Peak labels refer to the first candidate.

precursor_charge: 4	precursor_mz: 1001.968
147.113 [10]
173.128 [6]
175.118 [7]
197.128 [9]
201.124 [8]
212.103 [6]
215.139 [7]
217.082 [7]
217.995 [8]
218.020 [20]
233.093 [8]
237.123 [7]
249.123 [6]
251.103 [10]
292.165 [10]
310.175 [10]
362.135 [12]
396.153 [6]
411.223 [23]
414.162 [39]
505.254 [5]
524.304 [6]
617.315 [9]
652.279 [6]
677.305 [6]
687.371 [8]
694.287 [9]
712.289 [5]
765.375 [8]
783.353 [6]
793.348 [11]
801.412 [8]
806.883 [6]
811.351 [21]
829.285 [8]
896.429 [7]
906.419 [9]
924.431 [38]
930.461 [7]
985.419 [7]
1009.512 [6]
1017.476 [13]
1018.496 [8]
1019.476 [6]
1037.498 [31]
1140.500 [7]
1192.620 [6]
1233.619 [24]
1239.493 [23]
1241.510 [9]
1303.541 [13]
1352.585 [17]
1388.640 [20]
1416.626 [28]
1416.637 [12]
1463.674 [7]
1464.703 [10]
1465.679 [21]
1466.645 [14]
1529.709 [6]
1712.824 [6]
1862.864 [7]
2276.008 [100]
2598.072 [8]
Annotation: 147.113 [y1+] | 173.128 [int TV-CO] | 197.128 [int VP] | 201.124 [int TV] | 212.103 [int PGG] | 215.139 [int IT] | 217.082 [int SE] | 233.093 [b2-H2O+] | 251.103 [b2+] | 292.165 [y2-H2O+] | 310.175 [y2+] | 362.135 [b3-H2O+] | 396.153 [int EEH] | 411.223 [y3+] | 414.162 [int PGGSD] | 524.304 [y4+] | 652.279 [b11++] | 687.371 [y5+] | 765.375 [b13++] | 801.412 [y6+] | 806.883 [b14-H2O++] | 930.461 [y7+] | 985.419 [b8+] | 1017.476 [y8+] | 1239.493 [y9+] | 1303.541 [b11+] | 1352.585 [y10+] | 1388.640 [a12+] | 1416.637 [b12+] | 1465.679 [y11+] | 1529.709 [b13+] | 1712.824 [b15-NH3+] | 1862.864 [y16+] | 2276.008 [y21+]
Shortlist:
* YSEPLEEHGNFLITVPGGSDGPSGVLIC(cys)SENYITYK (confidence 0.90)
Mods: cysteinylation on C28; Monoisotopic mass: 4003.8496 Da; Intensity explained: 57%; Cleavages seen: 18 of 35; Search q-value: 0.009; Protein match: Splicing factor 3B subunit 3 (SF3B3, Q15393); Organism: Homo sapiens; Observed mass: 4003.843 Da; Stretches of unproven order: Y1-S2, E3-H8, G9-F11, T14-V15, P16-D20, G21-V25

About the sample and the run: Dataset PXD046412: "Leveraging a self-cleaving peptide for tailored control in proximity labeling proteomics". The sample comes from Homo sapiens. Conditions of this sample: material: cells; extract: streptavidin pull-down of biotinylated proteins. The peptides come from proteins digested with trypsin. Data were collected on Q Exactive HF. Processing: isotope clusters collapsed and converted to charge 1; other peaks left as measured.